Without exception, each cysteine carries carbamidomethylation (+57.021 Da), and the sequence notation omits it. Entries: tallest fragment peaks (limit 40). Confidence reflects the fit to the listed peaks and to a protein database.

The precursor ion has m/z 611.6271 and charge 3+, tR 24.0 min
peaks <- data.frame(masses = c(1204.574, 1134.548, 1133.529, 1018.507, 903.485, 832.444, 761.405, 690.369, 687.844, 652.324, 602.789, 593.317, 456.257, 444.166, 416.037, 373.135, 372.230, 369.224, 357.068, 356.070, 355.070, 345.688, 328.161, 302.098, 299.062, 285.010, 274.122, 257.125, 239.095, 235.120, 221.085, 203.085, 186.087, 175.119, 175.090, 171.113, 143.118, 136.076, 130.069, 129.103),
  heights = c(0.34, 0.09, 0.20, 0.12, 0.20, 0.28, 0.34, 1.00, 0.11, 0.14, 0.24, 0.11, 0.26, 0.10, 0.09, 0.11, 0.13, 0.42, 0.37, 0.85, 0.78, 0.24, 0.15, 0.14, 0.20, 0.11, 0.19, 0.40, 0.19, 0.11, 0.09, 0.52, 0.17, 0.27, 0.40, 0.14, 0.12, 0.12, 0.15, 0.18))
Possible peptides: {"MAAGQAVADDAAAPHSPPR": 0.99}
Chemical formula: C76H121N25O26S | Calculated mass: 1831.8635 Da | Precursor error: -2.2 ppm | Explained intensity: 66% | Bond coverage: 15 of 18 | Organism: Frankia alni | Measured neutral mass: 1831.859 Da | Order not fixed by the main ion series: M1-A2, G4-Q5
Matched peaks:
143.118 → internal-AV-CO
171.113 → internal-AV
175.090 → a2
175.119 → y1
186.087 → internal-GQ
203.085 → b2
235.120 → internal-PH
257.125 → internal-AGQ
274.122 → b3
302.098 → internal-ADD
328.161 → internal-AAGQ
345.688 → y6²⁺
369.224 → y3
373.135 → internal-ADDA
456.257 → y4
593.317 → y5
602.789 → y12²⁺
652.324 → y13²⁺
687.844 → y14²⁺
690.369 → y6
761.405 → y7
832.444 → y8
903.485 → y9
1018.507 → y10
1133.529 → y11
1204.574 → y12

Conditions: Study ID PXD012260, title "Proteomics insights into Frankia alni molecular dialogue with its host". Biological source: Frankia alni ACN14a. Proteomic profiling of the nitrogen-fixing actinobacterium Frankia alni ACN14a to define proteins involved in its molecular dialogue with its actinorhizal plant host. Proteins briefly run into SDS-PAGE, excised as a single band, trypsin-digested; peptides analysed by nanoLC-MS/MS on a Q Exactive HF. The sample: strain: ACN14a. Enzyme used for proteolysis: trypsin.